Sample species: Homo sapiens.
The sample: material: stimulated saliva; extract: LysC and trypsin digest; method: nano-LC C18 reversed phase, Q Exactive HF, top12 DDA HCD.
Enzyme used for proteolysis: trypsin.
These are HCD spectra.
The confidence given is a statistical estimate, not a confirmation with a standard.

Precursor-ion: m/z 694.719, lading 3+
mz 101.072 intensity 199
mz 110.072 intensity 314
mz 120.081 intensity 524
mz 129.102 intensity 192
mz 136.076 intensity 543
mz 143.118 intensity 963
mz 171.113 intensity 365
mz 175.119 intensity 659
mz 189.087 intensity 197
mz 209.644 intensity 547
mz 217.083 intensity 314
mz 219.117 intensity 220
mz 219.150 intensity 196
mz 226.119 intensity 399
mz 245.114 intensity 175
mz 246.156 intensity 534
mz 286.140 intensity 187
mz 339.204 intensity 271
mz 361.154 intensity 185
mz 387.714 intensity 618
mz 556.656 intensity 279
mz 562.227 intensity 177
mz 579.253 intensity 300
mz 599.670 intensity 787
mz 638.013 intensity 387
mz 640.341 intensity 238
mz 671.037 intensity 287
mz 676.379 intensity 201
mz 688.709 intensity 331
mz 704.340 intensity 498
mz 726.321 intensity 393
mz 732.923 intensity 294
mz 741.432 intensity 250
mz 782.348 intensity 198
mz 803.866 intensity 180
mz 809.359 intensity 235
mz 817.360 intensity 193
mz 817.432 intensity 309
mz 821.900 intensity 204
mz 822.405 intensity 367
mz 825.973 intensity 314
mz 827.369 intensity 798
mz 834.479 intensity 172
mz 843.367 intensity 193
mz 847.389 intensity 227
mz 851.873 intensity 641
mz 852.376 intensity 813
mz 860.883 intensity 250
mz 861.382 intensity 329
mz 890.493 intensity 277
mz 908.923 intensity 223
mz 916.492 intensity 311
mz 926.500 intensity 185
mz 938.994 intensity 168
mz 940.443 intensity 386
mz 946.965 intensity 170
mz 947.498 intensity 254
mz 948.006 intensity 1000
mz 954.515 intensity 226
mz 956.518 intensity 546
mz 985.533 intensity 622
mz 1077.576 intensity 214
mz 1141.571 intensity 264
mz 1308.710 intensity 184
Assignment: AVDESVLLLRPDRELSNR
Match confidence: 0.90
Chemical formula: C88H152N28O30 | Calculated mass: 2081.1229 Da | Intensity explained: 34% | Cleavages seen: 7 of 17 | Source protein: Alpha-2-macroglobulin-like protein 1 (A2ML1, A8K2U0) | Position in protein: 593-610 | Measured neutral mass: 2081.135 Da | Order not shown by the fragments: S5-V6, L7-D12, R13-N17
Peak annotations: 175.119 y1; 387.714 y6++; 741.432 y12++; 834.479 y14++; 599.670 y15+++; 956.518 y16++; 638.013 y16+++; 671.037 y17+++; 171.113 b2; 286.140 b3; 1308.710 b12; 954.515 b17++; 676.379 y11-NH3++; 825.973 y14-NH3++; 890.493 y15-NH3++; 948.006 y16-NH3++; 143.118 a2; 688.709 parent-H2O+++